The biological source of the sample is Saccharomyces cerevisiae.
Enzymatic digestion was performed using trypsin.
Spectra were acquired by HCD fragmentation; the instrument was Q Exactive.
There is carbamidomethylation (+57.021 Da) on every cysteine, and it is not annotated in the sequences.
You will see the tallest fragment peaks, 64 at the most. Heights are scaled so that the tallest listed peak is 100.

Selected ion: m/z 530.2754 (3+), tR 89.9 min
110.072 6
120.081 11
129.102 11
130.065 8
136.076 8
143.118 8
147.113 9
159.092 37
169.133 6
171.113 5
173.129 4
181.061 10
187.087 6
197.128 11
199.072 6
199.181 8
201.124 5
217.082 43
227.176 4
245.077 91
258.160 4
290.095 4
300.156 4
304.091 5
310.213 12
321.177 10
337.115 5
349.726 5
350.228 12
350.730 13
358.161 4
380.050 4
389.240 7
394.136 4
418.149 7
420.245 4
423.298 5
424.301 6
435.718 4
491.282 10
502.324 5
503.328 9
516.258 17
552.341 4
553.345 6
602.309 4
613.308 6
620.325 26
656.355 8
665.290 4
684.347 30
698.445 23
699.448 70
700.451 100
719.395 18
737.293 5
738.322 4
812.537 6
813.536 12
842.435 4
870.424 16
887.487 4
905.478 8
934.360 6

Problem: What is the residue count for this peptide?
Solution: Peptide length = 14 residues.

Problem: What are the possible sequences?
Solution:
* FRPDPAWVEAVSSK [99%]

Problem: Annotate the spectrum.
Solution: 159.092 is immonium W | 684.347 is b6 | 620.325 is y6 | 719.395 is y7 | 516.258 is b4 | 870.424 is b7 | 120.081 is immonium F | 129.102 is y1-18 | 321.177 is y3 | 491.282 is y5 | 147.113 is y1 | 656.355 is a6 | 905.478 is y8 | 613.308 is b5 | 435.718 is b7(2+) | 602.309 is y6-18 | 300.156 is internal VEA | 420.245 is y4 | 842.435 is a7

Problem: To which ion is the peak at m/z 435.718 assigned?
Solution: m/z 435.718 is assigned as b7(2+), that is, the first 7 residues (FRPDPAW), charge 2+.

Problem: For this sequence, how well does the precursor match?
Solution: The theoretical m/z is 530.2755, which gives an error of -0.1 ppm.

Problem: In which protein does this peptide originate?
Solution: Eukaryotic initiation factor 4F subunit p130 (TIF4632, P39936), residues 437 to 450.

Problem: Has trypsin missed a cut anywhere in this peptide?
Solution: Missed sites: 0.